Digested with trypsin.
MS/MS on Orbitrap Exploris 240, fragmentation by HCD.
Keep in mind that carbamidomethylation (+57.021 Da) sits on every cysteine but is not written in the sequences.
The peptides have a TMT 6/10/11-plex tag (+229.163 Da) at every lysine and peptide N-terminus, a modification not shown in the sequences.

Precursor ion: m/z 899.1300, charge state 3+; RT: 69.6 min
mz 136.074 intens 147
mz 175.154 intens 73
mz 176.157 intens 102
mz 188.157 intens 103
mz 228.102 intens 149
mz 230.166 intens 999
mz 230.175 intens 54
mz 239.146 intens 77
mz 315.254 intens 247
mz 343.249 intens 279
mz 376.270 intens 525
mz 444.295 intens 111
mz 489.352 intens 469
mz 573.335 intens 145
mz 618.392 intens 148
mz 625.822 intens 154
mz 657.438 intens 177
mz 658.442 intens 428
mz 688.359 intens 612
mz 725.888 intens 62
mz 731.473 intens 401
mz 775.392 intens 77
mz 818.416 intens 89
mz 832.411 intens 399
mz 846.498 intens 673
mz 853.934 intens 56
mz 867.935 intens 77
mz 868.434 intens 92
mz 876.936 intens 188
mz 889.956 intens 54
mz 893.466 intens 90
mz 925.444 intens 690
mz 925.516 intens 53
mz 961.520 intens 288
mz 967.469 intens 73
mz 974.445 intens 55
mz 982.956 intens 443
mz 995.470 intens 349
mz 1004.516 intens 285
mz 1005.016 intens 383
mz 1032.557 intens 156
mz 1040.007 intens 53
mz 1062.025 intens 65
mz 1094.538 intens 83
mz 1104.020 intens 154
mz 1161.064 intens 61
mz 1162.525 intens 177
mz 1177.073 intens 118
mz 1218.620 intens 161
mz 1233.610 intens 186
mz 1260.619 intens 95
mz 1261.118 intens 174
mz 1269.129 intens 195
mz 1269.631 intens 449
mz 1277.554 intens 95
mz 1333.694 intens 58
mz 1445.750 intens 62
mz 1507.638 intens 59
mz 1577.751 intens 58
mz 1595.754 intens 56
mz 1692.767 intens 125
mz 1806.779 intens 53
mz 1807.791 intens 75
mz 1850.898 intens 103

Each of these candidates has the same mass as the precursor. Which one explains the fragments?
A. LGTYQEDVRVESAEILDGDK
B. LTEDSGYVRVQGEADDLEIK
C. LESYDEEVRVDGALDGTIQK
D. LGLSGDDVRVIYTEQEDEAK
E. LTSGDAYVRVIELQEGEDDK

B, LTEDSGYVRVQGEADDLEIK.

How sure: 99%
Peak labels:
230.166  whole tag
925.444  b15++
846.498  y5
688.359  b4
376.270  y1
489.352  y2
982.956  b16++
731.473  y4
832.411  b6
1005.016  y16++ 13C
995.470  b7
961.520  y6
1004.516  y16++
343.249  b1
315.254  a1
1233.610  b9-NH3
1218.620  y9
1032.557  y7
1104.020  b18++
625.822  b9++
618.392  y3
136.074  immonium Y
573.335  b3
1177.073  y19++
444.295  b2
868.434  b14++ 13C
1094.538  b8
775.392  b5
867.935  b14++
1062.025  y17++
1445.750  y11
974.445  b16-NH3++